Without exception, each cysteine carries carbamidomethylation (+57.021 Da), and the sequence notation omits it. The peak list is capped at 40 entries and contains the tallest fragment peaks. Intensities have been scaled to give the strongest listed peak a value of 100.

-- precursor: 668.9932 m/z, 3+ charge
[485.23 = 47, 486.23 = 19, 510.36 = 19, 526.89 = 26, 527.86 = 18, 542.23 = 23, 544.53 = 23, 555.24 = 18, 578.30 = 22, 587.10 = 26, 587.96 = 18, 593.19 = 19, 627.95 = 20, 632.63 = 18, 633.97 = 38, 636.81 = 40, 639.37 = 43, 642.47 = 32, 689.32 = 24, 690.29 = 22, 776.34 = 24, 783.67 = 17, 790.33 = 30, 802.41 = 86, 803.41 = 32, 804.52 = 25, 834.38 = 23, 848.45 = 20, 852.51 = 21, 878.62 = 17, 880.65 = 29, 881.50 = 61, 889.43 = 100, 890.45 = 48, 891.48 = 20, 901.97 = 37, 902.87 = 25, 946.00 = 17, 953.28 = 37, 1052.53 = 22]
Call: TTK[Label:13C(6)15N(2)]TPEDGDYSYEIIEK[Label:13C(6)15N(2)]
Confidence: 0.99
Calculated mass: 2003.9546 Da
Error: +1.6 ppm
Explained intensity: 44%
Cleavages seen: 8 of 16
Protein's organism: Homo sapiens
Order taken from the database: P5-D9, I14-K17
Identified fragments:
[485.23 = 47 unassigned, 486.23 = 19 unassigned, 510.36 = 19 y4, 526.89 = 26 y8^2, 527.86 = 18 unassigned, 542.23 = 23 unassigned, 544.53 = 23 unassigned, 555.24 = 18 unassigned, 578.30 = 22 unassigned, 587.10 = 26 unassigned, 587.96 = 18 unassigned, 593.19 = 19 b11-H2O^2, 627.95 = 20 unassigned, 632.63 = 18 unassigned, 633.97 = 38 unassigned, 636.81 = 40 unassigned, 639.37 = 43 y5, 642.47 = 32 unassigned, 689.32 = 24 unassigned, 690.29 = 22 unassigned, 776.34 = 24 unassigned, 783.67 = 17 y13^2, 790.33 = 30 unassigned, 802.41 = 86 y6, 803.41 = 32 y6 iso1, 804.52 = 25 unassigned, 834.38 = 23 y14^2, 848.45 = 20 unassigned, 852.51 = 21 b15-H2O^2, 878.62 = 17 unassigned, 880.65 = 29 unassigned, 881.50 = 61 unassigned, 889.43 = 100 y7, 890.45 = 48 y7 iso1, 891.48 = 20 unassigned, 901.97 = 37 y15^2, 902.87 = 25 unassigned, 946.00 = 17 unassigned, 953.28 = 37 b9, 1052.53 = 22 y8]

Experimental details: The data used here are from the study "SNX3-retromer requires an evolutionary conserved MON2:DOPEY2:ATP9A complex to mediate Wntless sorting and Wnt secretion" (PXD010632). The sample under study is from Homo sapiens. Sample conditions: strain: RPE-1; material: cell lysate; extract: GFP nanotrap immunoprecipitation; silac channels: GFP (light), GFP-SNX3 (medium), GFP-SNX12 (heavy). The proteins had been digested by trypsin. The instrument was LTQ Orbitrap Velos, and the fragmentation method was CID. Fragment tolerance: 0.5 m/z.